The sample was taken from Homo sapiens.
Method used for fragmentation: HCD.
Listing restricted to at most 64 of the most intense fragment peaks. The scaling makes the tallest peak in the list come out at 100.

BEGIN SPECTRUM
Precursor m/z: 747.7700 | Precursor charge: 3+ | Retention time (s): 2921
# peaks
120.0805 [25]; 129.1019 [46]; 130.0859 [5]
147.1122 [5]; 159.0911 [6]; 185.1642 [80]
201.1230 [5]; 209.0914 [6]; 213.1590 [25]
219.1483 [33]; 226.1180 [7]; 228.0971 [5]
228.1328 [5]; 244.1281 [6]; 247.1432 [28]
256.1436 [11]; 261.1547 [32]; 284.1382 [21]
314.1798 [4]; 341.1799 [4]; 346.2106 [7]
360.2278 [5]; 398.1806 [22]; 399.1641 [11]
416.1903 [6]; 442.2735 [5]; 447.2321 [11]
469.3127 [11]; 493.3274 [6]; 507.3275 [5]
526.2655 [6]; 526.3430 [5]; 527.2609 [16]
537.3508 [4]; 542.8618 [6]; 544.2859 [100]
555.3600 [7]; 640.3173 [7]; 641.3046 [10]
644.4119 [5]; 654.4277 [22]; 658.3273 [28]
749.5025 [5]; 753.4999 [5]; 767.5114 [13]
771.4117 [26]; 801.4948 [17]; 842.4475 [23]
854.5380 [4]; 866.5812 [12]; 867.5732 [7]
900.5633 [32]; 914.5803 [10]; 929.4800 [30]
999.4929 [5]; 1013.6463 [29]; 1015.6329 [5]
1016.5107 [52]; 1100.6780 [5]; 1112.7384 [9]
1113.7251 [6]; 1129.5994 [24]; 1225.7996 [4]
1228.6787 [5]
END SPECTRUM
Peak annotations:
* 120.0805 = immonium F
* 129.1019 = y1-H2O
* 130.0859 = y1-NH3
* 147.1122 = y1
* 159.0911 = immonium W
* 185.1642 = a2
* 201.1230 = internal LS
* 213.1590 = b2
* 219.1483 = internal VF-CO
* 228.1328 = internal LN
* 244.1281 = y2-NH3
* 247.1432 = internal VF
* 256.1436 = internal PW-CO
* 261.1547 = y2
* 284.1382 = internal PW
* 314.1798 = internal KQG
* 346.2106 = internal VFV
* 360.2278 = internal IVF
* 398.1806 = internal NPW
* 442.2735 = internal KQGK
* 447.2321 = y3
* 469.3127 = b4
* 507.3275 = b9 2+
* 527.2609 = y4-NH3
* 544.2859 = y4
* 641.3046 = y5-NH3
* 654.4277 = b6
* 658.3273 = y5
* 749.5025 = b7-H2O
* 767.5114 = b7
* 771.4117 = y6
* 842.4475 = y7
* 866.5812 = b8
* 929.4800 = y8
* 999.4929 = y9-NH3
* 1013.6463 = b9
* 1016.5107 = y9
* 1129.5994 = y10
* 1225.7996 = b11
Likeliest peptide: VIKQGKIVFVLSSALNPWNK
Chance of being right: 0.99
Mods: none
Error: -7.3 ppm
Bond coverage: 16 of 19
Measured neutral mass: 2240.288 Da
Order not shown by the fragments: V1-I2, K3-Q4, G5-K6